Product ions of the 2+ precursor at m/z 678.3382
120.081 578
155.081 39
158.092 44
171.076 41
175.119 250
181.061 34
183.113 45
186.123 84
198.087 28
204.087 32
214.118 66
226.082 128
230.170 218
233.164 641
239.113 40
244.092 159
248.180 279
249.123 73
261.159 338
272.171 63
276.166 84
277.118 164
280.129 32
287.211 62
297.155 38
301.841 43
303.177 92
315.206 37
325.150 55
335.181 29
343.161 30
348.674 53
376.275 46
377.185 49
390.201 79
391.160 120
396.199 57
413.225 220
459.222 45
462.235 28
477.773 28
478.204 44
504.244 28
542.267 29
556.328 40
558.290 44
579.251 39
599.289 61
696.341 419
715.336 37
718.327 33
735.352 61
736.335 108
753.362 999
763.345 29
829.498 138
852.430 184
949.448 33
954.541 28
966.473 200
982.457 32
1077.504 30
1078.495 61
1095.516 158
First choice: LFENVGPGEHTR, 99%
Modified residues: none
Error: -0.8 ppm
Bond coverage: 10 of 11
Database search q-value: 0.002
Observed mass: 1354.662 Da
Assigned peaks:
120.081 578 imm. F
155.081 39 internal GP
158.092 44 y1-NH3
171.076 41 ?
175.119 250 y1
181.061 34 ?
183.113 45 ?
186.123 84 internal NV-CO
198.087 28 ?
204.087 32 ?
214.118 66 internal NV
226.082 128 internal EN-H2O
230.170 218 ?
233.164 641 a2
239.113 40 internal HT
244.092 159 internal EN
248.180 279 ?
249.123 73 internal FE-CO
261.159 338 b2
272.171 63 ?
276.166 84 y2
277.118 164 internal FE
280.129 32 ?
287.211 62 ?
297.155 38 ?
301.841 43 ?
303.177 92 ?
315.206 37 ?
325.150 55 internal ENV-H2O
335.181 29 ?
343.161 30 internal ENV
348.674 53 y6++
376.275 46 ?
377.185 49 y7++
390.201 79 b3
391.160 120 internal FEN
396.199 57 y3-NH3
413.225 220 y3
459.222 45 ?
462.235 28 ?
477.773 28 ?
478.204 44 ?
504.244 28 b4
542.267 29 y4
556.328 40 ?
558.290 44 ?
579.251 39 ?
599.289 61 y5
696.341 419 y6
715.336 37 ?
718.327 33 ?
735.352 61 y7-H2O
736.335 108 y7-NH3
753.362 999 y7
763.345 29 ?
829.498 138 ?
852.430 184 y8
949.448 33 y9-NH3
954.541 28 ?
966.473 200 y9
982.457 32 ?
1077.504 30 y10-H2O
1078.495 61 y10-NH3
1095.516 158 y10

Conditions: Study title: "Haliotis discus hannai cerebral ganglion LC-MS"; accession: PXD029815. Sample organism: Haliotis discus hannai. Sample details: run type: fraction series; material: cerebral ganglion; time of day: 00:00 (group D) and 12:00 (group L) mixed in TMT set. The proteins underwent trypsin digestion. Note that the data were acquired on LTQ FT with HCD fragmentation.